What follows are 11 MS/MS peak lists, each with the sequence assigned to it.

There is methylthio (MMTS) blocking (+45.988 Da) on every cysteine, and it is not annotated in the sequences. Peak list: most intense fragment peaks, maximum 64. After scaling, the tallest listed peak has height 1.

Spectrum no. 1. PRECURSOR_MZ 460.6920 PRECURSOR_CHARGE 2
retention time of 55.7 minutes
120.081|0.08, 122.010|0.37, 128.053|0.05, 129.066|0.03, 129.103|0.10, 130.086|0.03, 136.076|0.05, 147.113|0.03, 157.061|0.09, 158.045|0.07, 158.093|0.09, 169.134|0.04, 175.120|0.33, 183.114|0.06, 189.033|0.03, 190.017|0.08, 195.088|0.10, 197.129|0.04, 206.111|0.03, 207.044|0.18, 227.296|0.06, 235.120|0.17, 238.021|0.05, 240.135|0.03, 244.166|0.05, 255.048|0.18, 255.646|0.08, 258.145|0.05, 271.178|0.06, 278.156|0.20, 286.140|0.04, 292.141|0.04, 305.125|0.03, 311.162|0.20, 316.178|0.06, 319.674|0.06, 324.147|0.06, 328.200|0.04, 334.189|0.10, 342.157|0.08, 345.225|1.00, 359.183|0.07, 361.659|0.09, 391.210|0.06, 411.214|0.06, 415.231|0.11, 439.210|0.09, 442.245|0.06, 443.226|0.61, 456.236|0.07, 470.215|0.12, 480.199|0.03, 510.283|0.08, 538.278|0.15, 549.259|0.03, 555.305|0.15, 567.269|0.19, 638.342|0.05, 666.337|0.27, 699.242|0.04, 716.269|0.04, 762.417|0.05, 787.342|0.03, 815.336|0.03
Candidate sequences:
- VPHGFQCS, probability 90%
Molecular formula: C39H57N11O11S2 | Calculated monoisotopic mass: 919.3680 Da | Precursor error: +1.5 ppm | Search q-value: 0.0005 | Protein match: At2g45180 (At2g45180, Q42044)
Fragment ions: 120.081 F immonium, 169.134 a2, 197.129 b2, 255.048 y2, 316.178 b3-H2O, 334.189 b3, 391.210 b4, 510.283 a5, 538.278 b5, 638.342 a6, 666.337 b6, 787.342 a7, 815.336 b7

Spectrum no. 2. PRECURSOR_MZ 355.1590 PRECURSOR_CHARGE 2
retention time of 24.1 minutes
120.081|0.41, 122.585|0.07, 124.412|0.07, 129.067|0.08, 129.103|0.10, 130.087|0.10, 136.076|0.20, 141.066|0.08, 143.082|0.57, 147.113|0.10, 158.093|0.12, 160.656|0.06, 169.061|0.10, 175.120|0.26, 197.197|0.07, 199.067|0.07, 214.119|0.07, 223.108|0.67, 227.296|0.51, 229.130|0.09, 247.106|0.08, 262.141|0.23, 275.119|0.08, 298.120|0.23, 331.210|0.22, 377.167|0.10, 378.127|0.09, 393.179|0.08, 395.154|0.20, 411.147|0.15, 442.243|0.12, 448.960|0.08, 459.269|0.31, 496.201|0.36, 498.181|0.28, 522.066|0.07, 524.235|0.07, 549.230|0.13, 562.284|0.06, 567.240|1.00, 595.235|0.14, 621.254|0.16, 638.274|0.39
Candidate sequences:
- AAATCAR, probability 99%
Molecular formula: C26H48N10O9S2 | Calculated monoisotopic mass: 708.3047 Da | Precursor error: -1.8 ppm | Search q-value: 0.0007
Fragment ions: 143.082 b2, 158.093 y1-NH3, 175.120 y1, 214.119 b3, 229.130 y2-NH3, 275.119 y5-H2O 2+, 378.127 y3-NH3, 395.154 y3, 496.201 y4, 549.230 y5-H2O, 567.240 y5, 621.254 y6-NH3, 638.274 y6

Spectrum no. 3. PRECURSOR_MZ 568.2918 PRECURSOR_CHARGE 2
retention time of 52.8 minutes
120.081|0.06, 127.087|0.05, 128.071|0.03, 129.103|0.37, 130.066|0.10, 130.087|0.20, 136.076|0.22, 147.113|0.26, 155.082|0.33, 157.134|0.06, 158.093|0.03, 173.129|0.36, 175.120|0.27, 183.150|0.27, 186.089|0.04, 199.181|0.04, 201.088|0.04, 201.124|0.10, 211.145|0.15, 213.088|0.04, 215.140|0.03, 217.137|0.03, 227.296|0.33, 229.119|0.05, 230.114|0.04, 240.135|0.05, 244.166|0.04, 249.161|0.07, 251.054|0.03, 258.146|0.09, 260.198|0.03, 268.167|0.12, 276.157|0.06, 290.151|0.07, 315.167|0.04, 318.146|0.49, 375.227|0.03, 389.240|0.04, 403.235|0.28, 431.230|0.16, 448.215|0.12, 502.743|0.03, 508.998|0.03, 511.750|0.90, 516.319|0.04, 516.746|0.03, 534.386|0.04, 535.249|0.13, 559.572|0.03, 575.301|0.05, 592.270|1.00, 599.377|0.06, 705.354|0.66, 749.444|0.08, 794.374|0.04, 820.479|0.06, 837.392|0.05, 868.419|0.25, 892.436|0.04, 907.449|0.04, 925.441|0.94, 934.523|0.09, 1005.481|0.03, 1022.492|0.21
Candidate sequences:
- LPGYIGSGTDR, probability 99%
Molecular formula: C49H78N14O17 | Calculated monoisotopic mass: 1134.5669 Da | Precursor error: +1.9 ppm | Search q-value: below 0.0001
Fragment ions: 127.087 internal PG-CO, 136.076 Y immonium, 155.082 internal PG, 158.093 y1-NH3, 175.120 y1, 183.150 a2, 211.145 b2, 240.135 internal IGS-H2O, 258.146 internal IGS, 268.167 b3, 315.167 internal IGSG, 318.146 internal PGY, 403.235 a4, 431.230 b4, 448.215 y4, 502.743 y10-H2O 2+, 511.750 y10 2+, 535.249 y5, 592.270 y6, 705.354 y7, 868.419 y8, 925.441 y9, 1022.492 y10

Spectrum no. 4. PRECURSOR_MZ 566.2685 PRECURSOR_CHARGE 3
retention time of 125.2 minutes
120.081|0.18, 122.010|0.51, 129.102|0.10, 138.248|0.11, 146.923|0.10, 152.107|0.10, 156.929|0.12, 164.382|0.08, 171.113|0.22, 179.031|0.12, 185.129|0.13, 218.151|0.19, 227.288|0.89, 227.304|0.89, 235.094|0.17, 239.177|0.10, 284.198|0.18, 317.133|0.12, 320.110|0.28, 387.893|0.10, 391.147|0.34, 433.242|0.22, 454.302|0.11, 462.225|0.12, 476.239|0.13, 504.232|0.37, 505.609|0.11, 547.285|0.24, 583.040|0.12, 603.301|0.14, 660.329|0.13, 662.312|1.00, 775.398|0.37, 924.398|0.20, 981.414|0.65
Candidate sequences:
- CGILAVLGCIDNSQAK, probability 98%
Molecular formula: C69H121N19O22S4 | Calculated monoisotopic mass: 1695.7816 Da | Precursor error: +1.2 ppm | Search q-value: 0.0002
Fragment ions: 122.010 a1, 129.102 y1-H2O, 171.113 internal GI, 179.031 a2, 185.129 internal LA, 218.151 y2, 284.198 internal GIL, 320.110 b3, 433.242 y4, 476.239 a5, 504.232 b5, 547.285 y5, 603.301 b6, 662.312 y6, 775.398 y7, 924.398 y8, 981.414 y9

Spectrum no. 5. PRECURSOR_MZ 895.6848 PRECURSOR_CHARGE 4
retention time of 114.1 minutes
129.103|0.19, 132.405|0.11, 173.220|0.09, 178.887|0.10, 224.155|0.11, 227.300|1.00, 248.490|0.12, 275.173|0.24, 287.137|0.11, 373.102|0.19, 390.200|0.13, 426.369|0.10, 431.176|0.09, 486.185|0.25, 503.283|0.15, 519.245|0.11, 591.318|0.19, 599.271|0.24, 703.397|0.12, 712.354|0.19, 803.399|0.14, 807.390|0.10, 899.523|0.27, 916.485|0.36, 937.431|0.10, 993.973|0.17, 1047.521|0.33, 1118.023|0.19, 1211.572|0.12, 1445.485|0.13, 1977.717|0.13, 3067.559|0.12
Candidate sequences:
- YADKLPDIMLGQTFIEEYADHDDPVTVIDQK, probability 90%
Molecular formula: C160H243N37O54S | Calculated monoisotopic mass: 3578.7127 Da | Precursor error: -0.7 ppm | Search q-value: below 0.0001
Fragment ions: 129.103 y1-H2O, 275.173 y2, 287.137 internal GQT, 390.200 y3, 503.283 y4, 519.245 internal FIEE, 591.318 b5, 703.397 y6, 803.399 b7, 807.390 y21 3+, 899.523 y8, 916.485 b8, 937.431 y16 2+, 993.973 y17 2+, 1047.521 b9, 1118.023 y19 2+

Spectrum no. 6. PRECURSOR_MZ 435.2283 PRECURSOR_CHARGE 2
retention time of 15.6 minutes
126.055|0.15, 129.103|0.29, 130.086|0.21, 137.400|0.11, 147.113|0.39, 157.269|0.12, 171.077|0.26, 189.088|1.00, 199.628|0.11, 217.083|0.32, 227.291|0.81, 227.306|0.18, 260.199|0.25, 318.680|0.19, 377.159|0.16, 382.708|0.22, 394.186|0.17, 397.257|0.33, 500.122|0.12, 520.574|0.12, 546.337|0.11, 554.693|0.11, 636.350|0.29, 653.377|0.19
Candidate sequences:
- SEQQHLK, probability 95%
Molecular formula: C36H60N12O13 | Calculated monoisotopic mass: 868.4403 Da | Precursor error: +2.0 ppm | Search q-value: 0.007
Fragment ions: 129.103 y1-H2O, 130.086 y1-NH3, 147.113 y1, 189.088 a2, 217.083 b2, 260.199 y2, 318.680 y5-NH3 2+, 382.708 y6-H2O 2+, 394.186 internal QQH, 397.257 y3, 636.350 y5-NH3, 653.377 y5

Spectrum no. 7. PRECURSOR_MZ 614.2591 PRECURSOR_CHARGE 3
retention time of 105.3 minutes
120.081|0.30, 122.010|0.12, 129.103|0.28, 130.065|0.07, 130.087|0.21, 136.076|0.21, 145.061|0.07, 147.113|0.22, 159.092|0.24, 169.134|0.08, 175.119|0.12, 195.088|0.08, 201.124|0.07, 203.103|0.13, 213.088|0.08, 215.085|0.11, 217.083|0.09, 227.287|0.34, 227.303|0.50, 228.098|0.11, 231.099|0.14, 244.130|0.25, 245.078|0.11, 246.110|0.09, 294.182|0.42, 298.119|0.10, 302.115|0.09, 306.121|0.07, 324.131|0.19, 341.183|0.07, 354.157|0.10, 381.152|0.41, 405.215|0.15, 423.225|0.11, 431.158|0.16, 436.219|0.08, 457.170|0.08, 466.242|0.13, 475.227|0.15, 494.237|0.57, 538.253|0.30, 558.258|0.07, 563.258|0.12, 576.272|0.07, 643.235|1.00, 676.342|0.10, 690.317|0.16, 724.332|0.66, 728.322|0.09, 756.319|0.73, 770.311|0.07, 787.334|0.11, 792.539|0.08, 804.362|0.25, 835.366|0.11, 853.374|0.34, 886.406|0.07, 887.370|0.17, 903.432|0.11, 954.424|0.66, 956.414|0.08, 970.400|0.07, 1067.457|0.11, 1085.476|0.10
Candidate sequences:
- DAHGICIMTEWDEFK, probability 99%
Molecular formula: C80H117N19O25S3 | Calculated monoisotopic mass: 1839.7630 Da | Precursor error: -4.1 ppm | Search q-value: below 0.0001
Fragment ions: 120.081 F immonium, 129.103 y1-H2O, 130.087 y1-NH3, 147.113 y1, 159.092 W immonium, 195.088 internal HG, 203.103 internal TE-CO, 213.088 internal TE-H2O, 217.083 internal DE-CO, 231.099 internal TE, 245.078 internal DE, 294.182 y2, 302.115 internal WD, 306.121 b3-H2O, 324.131 b3, 354.157 y5-NH3 2+, 381.152 b4, 405.215 y3-H2O, 423.225 y3, 431.158 internal EWD, 457.170 internal HGIC, 466.242 a5, 475.227 internal IMTE, 494.237 b5, 538.253 y4, 643.235 b6, 724.332 y5, 728.322 a7, 756.319 b7, 835.366 y6-H2O, 853.374 y6, 954.424 y7, 970.400 b9-H2O, 1067.457 y8-H2O

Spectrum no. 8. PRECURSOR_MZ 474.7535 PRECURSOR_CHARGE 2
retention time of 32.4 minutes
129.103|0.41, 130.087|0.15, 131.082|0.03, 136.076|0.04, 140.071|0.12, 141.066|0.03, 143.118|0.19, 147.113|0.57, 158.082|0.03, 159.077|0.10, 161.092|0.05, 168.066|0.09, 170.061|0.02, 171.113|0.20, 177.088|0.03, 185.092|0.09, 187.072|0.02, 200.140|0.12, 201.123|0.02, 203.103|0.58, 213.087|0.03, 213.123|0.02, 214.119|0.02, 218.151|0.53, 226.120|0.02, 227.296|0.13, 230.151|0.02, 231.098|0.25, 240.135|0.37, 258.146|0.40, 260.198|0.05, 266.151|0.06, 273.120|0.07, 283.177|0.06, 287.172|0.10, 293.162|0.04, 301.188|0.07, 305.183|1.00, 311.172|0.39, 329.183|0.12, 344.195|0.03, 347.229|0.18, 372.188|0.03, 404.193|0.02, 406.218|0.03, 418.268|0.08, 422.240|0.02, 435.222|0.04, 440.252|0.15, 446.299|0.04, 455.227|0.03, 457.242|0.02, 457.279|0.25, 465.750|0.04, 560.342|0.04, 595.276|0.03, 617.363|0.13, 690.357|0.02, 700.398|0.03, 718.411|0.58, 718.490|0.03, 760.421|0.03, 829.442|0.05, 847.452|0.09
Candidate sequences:
- TETGNVSLK, probability 99%
Molecular formula: C39H69N11O16 | Calculated monoisotopic mass: 947.4924 Da | Precursor error: +0.1 ppm | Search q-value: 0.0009
Fragment ions: 129.103 y1-H2O, 130.087 y1-NH3, 147.113 y1, 203.103 a2, 213.087 b2-H2O, 231.098 b2, 260.198 y2, 273.120 internal TGN, 347.229 y3, 372.188 internal TGNV, 446.299 y4, 465.750 p-H2O 2+, 560.342 y5, 617.363 y6, 700.398 y7-H2O, 718.411 y7, 829.442 y8-H2O, 847.452 y8

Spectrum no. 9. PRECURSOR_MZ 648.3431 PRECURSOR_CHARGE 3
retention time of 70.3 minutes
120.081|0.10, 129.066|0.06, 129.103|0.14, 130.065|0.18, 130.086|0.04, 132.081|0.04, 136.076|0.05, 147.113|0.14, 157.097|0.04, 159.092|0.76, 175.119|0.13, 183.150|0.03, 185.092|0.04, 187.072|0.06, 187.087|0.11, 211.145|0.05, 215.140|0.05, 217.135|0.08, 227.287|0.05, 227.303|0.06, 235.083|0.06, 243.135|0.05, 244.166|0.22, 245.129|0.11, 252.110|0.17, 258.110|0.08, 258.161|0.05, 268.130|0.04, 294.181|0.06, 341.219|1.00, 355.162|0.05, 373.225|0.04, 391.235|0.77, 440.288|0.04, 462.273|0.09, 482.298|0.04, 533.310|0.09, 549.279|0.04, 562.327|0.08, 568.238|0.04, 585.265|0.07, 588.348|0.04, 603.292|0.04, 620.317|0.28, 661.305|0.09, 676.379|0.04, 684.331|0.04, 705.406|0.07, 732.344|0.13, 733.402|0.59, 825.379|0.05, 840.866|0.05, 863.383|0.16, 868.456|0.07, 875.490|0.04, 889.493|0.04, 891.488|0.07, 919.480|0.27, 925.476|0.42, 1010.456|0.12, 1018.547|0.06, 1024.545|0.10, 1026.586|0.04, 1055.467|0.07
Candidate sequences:
- NHPSLALWVGGNEQVPPK, probability 99%
Molecular formula: C88H135N25O25 | Calculated monoisotopic mass: 1942.0061 Da | Precursor error: +0.7 ppm | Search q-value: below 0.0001
Fragment ions: 129.103 y1-H2O, 130.086 y1-NH3, 147.113 y1, 157.097 internal VG, 159.092 W immonium, 185.092 internal PS, 235.083 b2-NH3, 244.166 y2, 252.110 b2, 258.110 internal EQ, 294.181 internal VPP, 341.219 y3, 440.288 y4, 482.298 internal PSLAL, 549.279 b5, 603.292 b6-NH3, 620.317 b6, 705.406 a7, 733.402 b7, 868.456 y8, 891.488 a8, 919.480 b8, 925.476 y9, 1018.547 b9, 1024.545 y10

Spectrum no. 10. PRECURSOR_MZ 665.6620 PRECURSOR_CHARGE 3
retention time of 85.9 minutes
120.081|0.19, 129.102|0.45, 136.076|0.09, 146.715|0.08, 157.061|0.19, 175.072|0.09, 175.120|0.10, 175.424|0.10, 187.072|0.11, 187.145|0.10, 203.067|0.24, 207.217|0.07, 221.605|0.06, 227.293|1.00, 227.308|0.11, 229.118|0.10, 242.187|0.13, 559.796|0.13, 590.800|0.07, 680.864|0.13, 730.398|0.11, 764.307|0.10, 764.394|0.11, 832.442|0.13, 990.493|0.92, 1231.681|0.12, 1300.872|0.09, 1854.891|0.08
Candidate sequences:
- SDEGFVELKPEVVEFDR, probability 99%
Molecular formula: C89H135N21O31 | Calculated monoisotopic mass: 1993.9633 Da | Precursor error: +0.4 ppm | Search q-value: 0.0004
Fragment ions: 120.081 F immonium, 175.072 a2, 175.120 y1, 187.072 internal EG, 203.067 b2, 229.118 internal VE, 242.187 internal LK, 559.796 y9 2+, 680.864 y11 2+, 730.398 y12 2+, 764.307 b7, 764.394 y6, 832.442 y14 2+, 990.493 y8, 1231.681 y10

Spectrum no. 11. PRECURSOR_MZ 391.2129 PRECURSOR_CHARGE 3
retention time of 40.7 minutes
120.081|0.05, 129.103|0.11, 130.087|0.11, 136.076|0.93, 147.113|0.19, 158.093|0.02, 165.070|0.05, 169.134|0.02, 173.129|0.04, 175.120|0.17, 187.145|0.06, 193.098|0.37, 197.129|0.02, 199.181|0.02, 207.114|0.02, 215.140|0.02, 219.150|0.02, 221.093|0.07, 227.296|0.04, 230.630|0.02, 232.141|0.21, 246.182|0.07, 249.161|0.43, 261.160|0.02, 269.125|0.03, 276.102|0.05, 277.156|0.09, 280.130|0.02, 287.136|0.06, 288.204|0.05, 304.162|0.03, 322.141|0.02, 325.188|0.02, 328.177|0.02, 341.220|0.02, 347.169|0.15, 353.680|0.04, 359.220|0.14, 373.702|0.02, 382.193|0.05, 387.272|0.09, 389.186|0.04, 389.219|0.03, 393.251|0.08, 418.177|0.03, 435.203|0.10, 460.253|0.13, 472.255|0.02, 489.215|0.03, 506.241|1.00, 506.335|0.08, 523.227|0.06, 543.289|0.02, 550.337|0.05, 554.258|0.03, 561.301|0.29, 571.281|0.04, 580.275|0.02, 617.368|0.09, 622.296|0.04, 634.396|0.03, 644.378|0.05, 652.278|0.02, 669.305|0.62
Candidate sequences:
- VNHGDVYVIR, probability 98%
Molecular formula: C52H82N16O15 | Calculated monoisotopic mass: 1170.6146 Da | Precursor error: +2.0 ppm | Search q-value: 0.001
Fragment ions: 136.076 Y immonium, 158.093 y1-NH3, 175.120 y1, 288.204 y2, 387.272 y3, 523.227 b5, 550.337 y4, 622.296 b6

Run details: The sample analysed here came from Arabidopsis thaliana. Recorded for this sample: strain: Col-0; material: seedlings, 7-day-old; extract: streptavidin pull-down of biotinylated proteins, on-bead trypsin digest. The peptides result from digestion with trypsin. For these measurements the instrument was Orbitrap Exploris 480 and fragmentation was done by HCD.